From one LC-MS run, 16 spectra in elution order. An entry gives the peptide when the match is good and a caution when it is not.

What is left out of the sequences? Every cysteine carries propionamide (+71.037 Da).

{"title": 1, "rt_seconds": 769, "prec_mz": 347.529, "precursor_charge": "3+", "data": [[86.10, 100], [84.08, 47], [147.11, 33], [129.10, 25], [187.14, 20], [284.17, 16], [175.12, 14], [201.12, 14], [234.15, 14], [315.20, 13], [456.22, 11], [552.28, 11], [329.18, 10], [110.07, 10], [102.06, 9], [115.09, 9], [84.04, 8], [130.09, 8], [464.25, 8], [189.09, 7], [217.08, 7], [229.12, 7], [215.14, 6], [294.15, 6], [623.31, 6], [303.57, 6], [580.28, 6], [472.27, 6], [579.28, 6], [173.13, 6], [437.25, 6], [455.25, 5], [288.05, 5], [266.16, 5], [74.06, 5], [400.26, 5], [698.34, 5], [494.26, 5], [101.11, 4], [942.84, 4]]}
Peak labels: y1 +K (147.11), y1^2+ (74.06), y2 +H (284.17), y4 +GD (456.22), y6 +EL (698.34), b4 (472.27), y1-H2O (129.10), y1-NH3 (130.09), y2-H2O (266.16), y5-NH3 (552.28), b4-NH3 (455.25), a1 (101.11), internal TL-CO (187.14), internal TL (215.14), imm(E-H2O) (84.04), imm(K-NH3) (84.08), imm(L/I) (86.10), imm(E) (102.06), imm(H) (110.07)
Top hit: KTLELGDHK
Conf.: 0.99
Calculated monoisotopic mass: 1039.5662 Da | Order taken from the database: K1-L3, G6-D7

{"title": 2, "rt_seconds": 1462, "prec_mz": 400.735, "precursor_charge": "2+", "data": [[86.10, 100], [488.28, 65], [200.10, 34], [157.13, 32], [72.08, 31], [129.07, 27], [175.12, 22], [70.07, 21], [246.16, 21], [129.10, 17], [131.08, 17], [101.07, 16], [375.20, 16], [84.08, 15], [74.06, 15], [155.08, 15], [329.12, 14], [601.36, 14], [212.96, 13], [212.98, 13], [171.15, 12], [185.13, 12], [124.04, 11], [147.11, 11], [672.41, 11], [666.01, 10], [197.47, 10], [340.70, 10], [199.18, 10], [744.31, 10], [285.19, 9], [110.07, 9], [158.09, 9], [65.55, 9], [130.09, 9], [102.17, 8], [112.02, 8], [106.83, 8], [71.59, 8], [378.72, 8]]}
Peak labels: y1 +R (175.12), y2 +A (246.16), y3 +E (375.20), y4 +L (488.28), y5 +L (601.36), y6 +A (672.41), b2 +QA (200.10), y1-NH3 (158.09), a1 (101.07), a3 (285.19), internal AL-CO (157.13), internal AL (185.13), imm(L/I) (86.10)
Top hit: QALLEAR
Conf.: 0.95
Calculated monoisotopic mass: 799.4552 Da | Order taken from the database: none

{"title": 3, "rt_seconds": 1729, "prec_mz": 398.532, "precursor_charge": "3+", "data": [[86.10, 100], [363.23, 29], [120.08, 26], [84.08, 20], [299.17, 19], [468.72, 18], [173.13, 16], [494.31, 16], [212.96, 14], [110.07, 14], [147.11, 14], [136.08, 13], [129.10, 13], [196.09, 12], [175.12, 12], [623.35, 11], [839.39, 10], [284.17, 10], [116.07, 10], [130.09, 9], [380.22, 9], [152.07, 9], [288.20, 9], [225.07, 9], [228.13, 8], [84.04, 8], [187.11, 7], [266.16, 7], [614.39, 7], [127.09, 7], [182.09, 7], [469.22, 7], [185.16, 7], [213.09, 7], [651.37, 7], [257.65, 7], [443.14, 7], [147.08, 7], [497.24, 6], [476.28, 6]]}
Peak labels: y1 +K (147.11), y2 +H (284.17), y4 +PL (494.31), y7 +DDD (839.39), y8^2+ +P (468.72), y9^2+ +G (497.24), y1-H2O (129.10), y1-NH3 (130.09), y2-H2O (266.16), a2 (173.13), internal PD (213.09), internal PDDD (443.14), imm(K-NH3) (84.08), imm(L/I) (86.10), imm(H) (110.07)
Top hit: LSGPDDDPLHK
Conf.: 0.99
Calculated monoisotopic mass: 1192.5724 Da | Order taken from the database: L1-S2, P8-L9

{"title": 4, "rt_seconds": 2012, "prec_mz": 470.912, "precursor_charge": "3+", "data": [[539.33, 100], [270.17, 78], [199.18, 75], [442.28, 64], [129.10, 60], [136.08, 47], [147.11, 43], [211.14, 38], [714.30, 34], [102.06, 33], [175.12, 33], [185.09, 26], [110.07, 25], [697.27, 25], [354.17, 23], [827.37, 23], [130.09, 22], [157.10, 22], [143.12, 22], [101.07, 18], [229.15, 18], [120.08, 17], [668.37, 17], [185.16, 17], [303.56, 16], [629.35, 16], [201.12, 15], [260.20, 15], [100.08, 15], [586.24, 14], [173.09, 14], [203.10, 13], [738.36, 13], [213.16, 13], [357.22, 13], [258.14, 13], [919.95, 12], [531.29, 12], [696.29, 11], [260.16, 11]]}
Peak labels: y1 +R (175.12), y4 +PAV (442.28), y5 +P (539.33), y5^2+ (270.17), y6 +E (668.37), b2 +SP (185.09), a2 (157.10), imm(E) (102.06)
Top hit: SPIENTTEPPAVR
Conf.: 0.90
Calculated monoisotopic mass: 1409.7151 Da | Order taken from the database: S1-P2, I3-T7, P10-V12

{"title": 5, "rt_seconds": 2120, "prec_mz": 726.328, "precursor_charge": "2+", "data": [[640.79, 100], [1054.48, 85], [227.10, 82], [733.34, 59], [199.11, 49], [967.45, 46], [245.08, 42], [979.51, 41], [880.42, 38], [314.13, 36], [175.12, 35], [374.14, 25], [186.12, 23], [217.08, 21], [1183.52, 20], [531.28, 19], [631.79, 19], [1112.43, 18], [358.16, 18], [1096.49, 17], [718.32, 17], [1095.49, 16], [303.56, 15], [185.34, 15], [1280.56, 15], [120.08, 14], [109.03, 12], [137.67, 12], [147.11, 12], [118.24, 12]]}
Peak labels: y1 +R (175.12), y4 +ENL (531.28), y6 +SD (733.34), y7 +F (880.42), y8 +S (967.45), y9 +S (1054.48), y10 +E (1183.52), y11^2+ +P (640.79), y11-H2O^2+ (631.79), internal PE-CO (199.11), internal ES (217.08), internal PE (227.10), internal DE (245.08), internal PES (314.13), imm(F) (120.08)
Top hit: GNPESSFSDENLR
Conf.: 0.90
Calculated monoisotopic mass: 1450.6325 Da | Order taken from the database: G1-N2, S8-D9, E10-L12

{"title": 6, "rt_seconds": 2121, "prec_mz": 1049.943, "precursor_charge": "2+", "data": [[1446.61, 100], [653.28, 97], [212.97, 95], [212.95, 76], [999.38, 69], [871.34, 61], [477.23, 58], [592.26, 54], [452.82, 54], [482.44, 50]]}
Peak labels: y4 (477.23), y5 +D (592.26), y8 +EYD (999.38), y12 (1446.61), b6 (653.28)
Top hit: MVNNGHSFNVEYDDSQDK
Conf.: 0.60

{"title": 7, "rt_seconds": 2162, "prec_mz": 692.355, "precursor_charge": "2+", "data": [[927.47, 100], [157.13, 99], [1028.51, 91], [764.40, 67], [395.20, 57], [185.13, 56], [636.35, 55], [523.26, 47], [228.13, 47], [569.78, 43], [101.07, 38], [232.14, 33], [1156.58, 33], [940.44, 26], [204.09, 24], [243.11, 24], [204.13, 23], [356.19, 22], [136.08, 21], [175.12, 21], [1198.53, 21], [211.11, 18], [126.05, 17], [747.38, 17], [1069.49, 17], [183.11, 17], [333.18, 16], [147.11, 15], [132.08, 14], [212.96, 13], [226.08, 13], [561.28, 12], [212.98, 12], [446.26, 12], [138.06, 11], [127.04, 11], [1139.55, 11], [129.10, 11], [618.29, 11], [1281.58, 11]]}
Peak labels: y1 +R (175.12), y2 +G (232.14), y3 +Y (395.20), y4 +Q (523.26), y5 +L (636.35), y6 +Q (764.40), y7 +Y (927.47), y8 +T (1028.51), y9 +Q (1156.58), b2 +IN (228.13), b3 +Q (356.19), y6-NH3 (747.38), y9-NH3 (1139.55), y9-H2O^2+ (569.78), b2-NH3 (211.11), internal NQ (243.11), imm(Q) (101.07), imm(Y) (136.08)
Top hit: INQTYQLQYGR
Conf.: 0.99
Calculated monoisotopic mass: 1382.6943 Da | Order taken from the database: I1-N2

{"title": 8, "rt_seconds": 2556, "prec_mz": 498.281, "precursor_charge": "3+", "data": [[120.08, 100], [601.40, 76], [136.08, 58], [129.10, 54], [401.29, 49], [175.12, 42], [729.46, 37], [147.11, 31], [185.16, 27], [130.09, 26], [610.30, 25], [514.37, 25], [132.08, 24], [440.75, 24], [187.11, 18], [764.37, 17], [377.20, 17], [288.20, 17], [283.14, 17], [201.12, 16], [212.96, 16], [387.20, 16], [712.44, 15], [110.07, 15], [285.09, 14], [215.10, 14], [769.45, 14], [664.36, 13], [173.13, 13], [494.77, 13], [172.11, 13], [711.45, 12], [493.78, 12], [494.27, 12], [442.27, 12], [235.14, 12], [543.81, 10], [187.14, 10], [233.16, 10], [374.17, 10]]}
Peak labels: y1 +R (175.12), y2 +L (288.20), y3 +I (401.29), y4 +I (514.37), y5 +S (601.40), y6 +Q (729.46), y8^2+ +PG (442.27), b5 (610.30), b7 +PG (764.37), y6-H2O (711.45), y6-NH3 (712.44), y7-NH3 (769.45), b7-NH3^2+ (374.17), internal SI-CO (173.13), internal SI (201.12), internal PGQ (283.14), imm(F) (120.08), imm(Y) (136.08)
Top hit: FGKYNPGQSIILR
Conf.: 0.99
Calculated monoisotopic mass: 1491.8198 Da | Order taken from the database: F1-N5, P6-G7

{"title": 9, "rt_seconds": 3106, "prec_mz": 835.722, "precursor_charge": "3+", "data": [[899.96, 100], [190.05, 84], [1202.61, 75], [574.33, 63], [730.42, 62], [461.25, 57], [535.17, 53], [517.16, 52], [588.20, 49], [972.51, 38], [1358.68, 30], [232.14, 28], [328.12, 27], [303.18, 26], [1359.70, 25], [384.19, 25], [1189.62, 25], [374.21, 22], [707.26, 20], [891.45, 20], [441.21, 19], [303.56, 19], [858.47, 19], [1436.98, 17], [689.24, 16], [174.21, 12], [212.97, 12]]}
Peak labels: y2 +GR (232.14), y3 +A (303.18), y4 +A (374.21), y5 +S (461.25), y6 +L (574.33), y8 +GV (730.42), y10 +NQ (972.51), y12 +TE (1202.61), y19^2+ (899.96), b1 +(ac)-M(ox) (190.05), b4 +EDT (535.17), b6 +AT (707.26), y19-NH3^2+ (891.45), b4-H2O (517.16), b5-H2O (588.20), b6-H2O (689.24), internal PGGTQ (441.21)
Top hit: (ac)-M(ox)EDTATPGGTQGVTENQGVLSAAGR
Conf.: 0.99
Calculated monoisotopic mass: 2504.1449 Da | Order taken from the database: E2-T4, A5-T6, P7-V13, T14-E15, N16-Q17, G18-V19, G24-R25

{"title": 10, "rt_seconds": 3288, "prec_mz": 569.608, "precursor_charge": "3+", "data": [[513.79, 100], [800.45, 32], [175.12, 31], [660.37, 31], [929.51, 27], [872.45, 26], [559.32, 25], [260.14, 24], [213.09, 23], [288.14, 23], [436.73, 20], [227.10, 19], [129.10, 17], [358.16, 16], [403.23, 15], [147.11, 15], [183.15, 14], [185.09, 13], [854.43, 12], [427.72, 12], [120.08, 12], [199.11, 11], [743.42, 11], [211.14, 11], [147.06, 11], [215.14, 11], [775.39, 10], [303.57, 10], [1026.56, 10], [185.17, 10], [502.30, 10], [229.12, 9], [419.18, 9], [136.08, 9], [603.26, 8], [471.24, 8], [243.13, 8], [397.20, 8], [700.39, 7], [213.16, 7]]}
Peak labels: y1 +R (175.12), y3 +ID (403.23), y4 +V (502.30), y5 +G (559.32), y6 +T (660.37), y7 +D (775.39), y8 +P (872.45), y8^2+ (436.73), b2 +CI (288.14), b3 +M (419.18), y8-H2O^2+ (427.72), b5-H2O (603.26), a1 (147.06), a2 (260.14)
Top hit: CIMTTVDPDTGVIDR
Conf.: 0.99
Calculated monoisotopic mass: 1705.8015 Da | Order taken from the database: C1-I2, T4-D7, I13-D14

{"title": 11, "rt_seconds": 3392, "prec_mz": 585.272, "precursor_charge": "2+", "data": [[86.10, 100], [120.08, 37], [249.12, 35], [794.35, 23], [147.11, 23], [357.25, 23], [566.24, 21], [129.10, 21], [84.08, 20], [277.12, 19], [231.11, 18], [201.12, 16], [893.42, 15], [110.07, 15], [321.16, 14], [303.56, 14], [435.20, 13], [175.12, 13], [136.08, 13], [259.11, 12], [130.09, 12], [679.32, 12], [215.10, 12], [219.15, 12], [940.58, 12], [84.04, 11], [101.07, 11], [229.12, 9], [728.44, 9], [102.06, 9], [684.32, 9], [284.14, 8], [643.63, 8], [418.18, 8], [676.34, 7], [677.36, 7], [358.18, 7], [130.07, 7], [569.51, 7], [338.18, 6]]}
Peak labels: y1 +K (147.11), y2 +C (321.16), y3 +N (435.20), y4 +M (566.24), y5 +L (679.32), y6 +D (794.35), y7 +V (893.42), b2 +EF (277.12), y1-H2O (129.10), y1-NH3 (130.09), y3-NH3 (418.18), b2-H2O (259.11), b3-H2O (358.18), a1 (102.06), a2 (249.12), internal VD (215.10), imm(E-H2O) (84.04), imm(K-NH3) (84.08), imm(L/I) (86.10), imm(F) (120.08)
Top hit: EFVDLMNCK
Conf.: 0.99
Calculated monoisotopic mass: 1168.5257 Da | Order taken from the database: E1-F2

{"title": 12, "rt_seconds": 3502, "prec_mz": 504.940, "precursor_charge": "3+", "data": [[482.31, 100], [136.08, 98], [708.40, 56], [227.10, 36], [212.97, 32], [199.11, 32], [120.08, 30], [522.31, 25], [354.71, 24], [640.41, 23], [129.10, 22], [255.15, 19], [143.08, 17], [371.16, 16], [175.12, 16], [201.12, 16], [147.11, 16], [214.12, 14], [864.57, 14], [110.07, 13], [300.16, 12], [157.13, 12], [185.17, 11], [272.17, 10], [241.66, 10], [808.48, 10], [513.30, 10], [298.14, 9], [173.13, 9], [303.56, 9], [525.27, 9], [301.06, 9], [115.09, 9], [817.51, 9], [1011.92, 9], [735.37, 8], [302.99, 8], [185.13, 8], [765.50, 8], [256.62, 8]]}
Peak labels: y1 +R (175.12), y2 +P (272.17), y4 +PL (482.31), y4^2+ (241.66), y6 +PE (708.40), y6^2+ (354.71), b2 +AA (143.08), b3 +A (214.12), y2-NH3 (255.15), a2 (115.09), internal AL-CO (157.13), internal VT-CO (173.13), internal AL (185.13), internal PE-CO (199.11), internal VT (201.12), internal PE (227.10), internal ALD (300.16), imm(Y) (136.08)
Top hit: AAALDVTYPEPLPR
Conf.: 0.90
Calculated monoisotopic mass: 1511.7984 Da | Order taken from the database: L4-Y8, P9-E10, P11-L12

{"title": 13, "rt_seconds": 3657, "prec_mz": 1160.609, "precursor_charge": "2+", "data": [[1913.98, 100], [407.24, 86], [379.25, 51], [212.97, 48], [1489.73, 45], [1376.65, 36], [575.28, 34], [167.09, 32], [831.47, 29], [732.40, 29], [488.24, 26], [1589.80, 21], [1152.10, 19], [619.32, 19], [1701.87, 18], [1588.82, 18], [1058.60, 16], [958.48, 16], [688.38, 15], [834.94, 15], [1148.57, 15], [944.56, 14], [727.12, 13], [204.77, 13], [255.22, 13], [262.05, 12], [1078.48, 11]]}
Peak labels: y4 (488.24), y5 +S (575.28), y11 (1148.57), y13 +NN (1376.65), y14 +I (1489.73), y15 +V (1588.82), y16 +I (1701.87), y18 +PD (1913.98), b4 (407.24), b6 +PD (619.32), b7 +I (732.40), b8 +V (831.47), b9 +I (944.56), b10 +N (1058.60), a4 (379.25), precursor-NH3^2+ (1152.10)
Top hit: VIGHPDIVINNAAGNFISPSER
Conf.: 0.90
Calculated monoisotopic mass: 2319.1971 Da | Order taken from the database: V1-H4, P5-D6, A12-I17, P19-R22

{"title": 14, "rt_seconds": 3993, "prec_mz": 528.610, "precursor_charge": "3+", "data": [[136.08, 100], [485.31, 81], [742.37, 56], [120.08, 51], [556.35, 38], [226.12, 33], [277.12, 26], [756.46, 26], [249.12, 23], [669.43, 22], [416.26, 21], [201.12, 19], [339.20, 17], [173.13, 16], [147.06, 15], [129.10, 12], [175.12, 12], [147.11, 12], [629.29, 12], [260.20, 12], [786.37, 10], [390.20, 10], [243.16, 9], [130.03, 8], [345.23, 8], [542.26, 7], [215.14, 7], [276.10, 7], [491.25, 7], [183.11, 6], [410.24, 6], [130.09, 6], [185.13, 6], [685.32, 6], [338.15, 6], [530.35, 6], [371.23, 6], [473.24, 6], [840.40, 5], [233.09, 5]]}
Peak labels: y1 +K (147.11), y2 +I (260.20), y4 +PQ (485.31), y4^2+ (243.16), y5 +A (556.35), y6 +L (669.43), y7 +S (756.46), b2 +FE (277.12), b3 +L (390.20), b4 +T (491.25), y1-H2O (129.10), y1-NH3 (130.09), y3-NH3 (371.23), b4-H2O (473.24), a2 (249.12), internal SL-CO (173.13), internal SL-H2O (183.11), internal LA (185.13), internal SL (201.12), internal LT (215.14), internal PQ (226.12), internal TC (276.10), internal PQI (339.20), internal LAPQ (410.24), imm(F) (120.08), imm(Y) (136.08)
Top hit: FELTCYSLAPQIK
Conf.: 0.99
Calculated monoisotopic mass: 1582.8065 Da | Order taken from the database: F1-E2, C5-Y6, P10-Q11

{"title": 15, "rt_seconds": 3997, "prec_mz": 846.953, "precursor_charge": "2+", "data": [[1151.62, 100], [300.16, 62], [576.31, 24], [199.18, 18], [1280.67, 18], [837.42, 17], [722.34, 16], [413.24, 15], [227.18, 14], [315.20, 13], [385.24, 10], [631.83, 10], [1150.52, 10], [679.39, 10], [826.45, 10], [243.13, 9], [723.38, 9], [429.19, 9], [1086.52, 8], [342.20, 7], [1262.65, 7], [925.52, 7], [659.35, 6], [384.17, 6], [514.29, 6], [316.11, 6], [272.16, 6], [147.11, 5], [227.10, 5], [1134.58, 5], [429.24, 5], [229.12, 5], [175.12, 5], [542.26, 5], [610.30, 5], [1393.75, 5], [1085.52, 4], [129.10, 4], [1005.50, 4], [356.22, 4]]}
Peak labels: y1 +K (147.11), y3 +PA (315.20), y4 +N (429.24), y6 +HL (679.39), y7 +F (826.45), y8 +V (925.52), y10 +PE (1151.62), y10^2+ (576.31), y11 +E (1280.67), y12 +L (1393.75), b3 +ADL (300.16), b4 +L (413.24), y1-H2O (129.10), y11-H2O (1262.65), y11-H2O^2+ (631.83), a3 (272.16), a4 (385.24), internal LL-CO (199.18), internal EP (227.10), internal LL (227.18), internal DL (229.12), internal LE (243.13), internal DLL (342.20), internal PEVFH (610.30), internal PEVFHL (723.38)
Top hit: ADLLEPEVFHLNPAK
Conf.: 0.99
Calculated monoisotopic mass: 1691.8883 Da | Order taken from the database: A1-L3, P6-E7, H10-L11, P13-A14

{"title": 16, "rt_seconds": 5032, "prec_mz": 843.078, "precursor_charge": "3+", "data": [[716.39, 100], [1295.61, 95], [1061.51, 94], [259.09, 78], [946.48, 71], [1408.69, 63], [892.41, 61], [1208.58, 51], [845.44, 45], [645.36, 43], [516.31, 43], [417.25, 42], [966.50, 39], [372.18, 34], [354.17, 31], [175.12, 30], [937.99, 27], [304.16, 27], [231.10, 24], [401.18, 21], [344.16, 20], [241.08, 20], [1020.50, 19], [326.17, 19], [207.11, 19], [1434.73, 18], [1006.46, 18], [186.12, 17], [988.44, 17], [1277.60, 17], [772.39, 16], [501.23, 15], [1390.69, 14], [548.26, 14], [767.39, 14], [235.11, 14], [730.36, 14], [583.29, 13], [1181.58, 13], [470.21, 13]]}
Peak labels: y1 +R (175.12), y2 +E (304.16), y3 +L (417.25), y4 +V (516.31), y5 +E (645.36), y6 +A (716.39), y7 +E (845.44), y8 +T (946.48), y9 +D (1061.51), y10 +F (1208.58), y11 +S (1295.61), y12 +L (1408.69), b2 +EE (259.09), b3 +I (372.18), b7 (772.39), b9 +M(ox)S (1006.46), y11-H2O (1277.60), y12-H2O (1390.69), b2-H2O (241.08), b3-H2O (354.17), b4-H2O (501.23), b9-H2O (988.44), a2 (231.10), internal SF-CO (207.11), internal SF (235.11), internal PVM(ox) (344.16)
Top hit: EEIFGPVM(ox)SILSFDTEAEVLER
Conf.: 0.99
Calculated monoisotopic mass: 2526.2200 Da | Order taken from the database: F4-V7, M8-S9

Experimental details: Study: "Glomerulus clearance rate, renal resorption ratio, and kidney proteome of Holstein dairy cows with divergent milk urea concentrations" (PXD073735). The material is from Bos taurus. Recorded for this sample: strain: German Holstein; material: kidney cortex and medulla; medium: total mixed ration, 15% crude protein. Enzymatic digestion was performed using trypsin. The instrument used was Q Exactive HF.